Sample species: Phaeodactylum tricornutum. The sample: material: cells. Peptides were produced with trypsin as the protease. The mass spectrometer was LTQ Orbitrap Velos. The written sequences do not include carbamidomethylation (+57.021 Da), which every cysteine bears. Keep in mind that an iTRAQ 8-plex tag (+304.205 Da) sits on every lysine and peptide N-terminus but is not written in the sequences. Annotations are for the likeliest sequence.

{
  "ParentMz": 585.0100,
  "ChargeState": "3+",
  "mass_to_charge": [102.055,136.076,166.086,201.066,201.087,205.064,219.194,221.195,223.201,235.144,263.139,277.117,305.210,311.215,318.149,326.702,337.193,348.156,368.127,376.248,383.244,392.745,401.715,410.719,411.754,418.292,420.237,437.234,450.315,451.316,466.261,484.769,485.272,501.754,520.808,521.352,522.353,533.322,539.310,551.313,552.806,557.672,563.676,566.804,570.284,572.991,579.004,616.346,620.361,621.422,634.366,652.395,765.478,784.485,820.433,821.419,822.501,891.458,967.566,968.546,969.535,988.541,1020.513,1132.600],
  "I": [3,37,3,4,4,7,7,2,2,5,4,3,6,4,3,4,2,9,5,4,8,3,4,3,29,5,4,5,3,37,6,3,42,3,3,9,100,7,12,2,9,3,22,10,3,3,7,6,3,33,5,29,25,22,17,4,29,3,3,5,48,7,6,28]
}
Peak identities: 522.353 y2 | 969.535 b6 | 451.316 y1 | 136.076 Imm-Y | 621.422 y3 | 652.395 b3 | 822.501 b5 | 1132.600 b7 | 765.478 b4 | 784.485 y4 | 563.676 precursor-CH4SO 3+ | 539.310 b2 | 988.541 y6 | 205.064 int. GM(+15.99) | 579.004 precursor-H2O 3+ | 466.261 y5 2+ | 305.210 tag ion | 235.144 int. YV-CO | 368.127 int. GM(+15.99)Y | 311.215 y3 2+ | 376.248 b1 | 263.139 int. YV | 392.745 y4 2+ | 318.149 int. LGM(+15.99) | 551.313 y7 2+
Best candidate: AYLLGM(+15.99)YVAK, probability 0.99
Modifications: oxidation on M6
Share of listed intensity explained: 66%
Source protein: Uncharacterized protein (PHATRDRAFT_38174, B7G553)
Protein's organism: Phaeodactylum tricornutum
Stretches of unproven order: none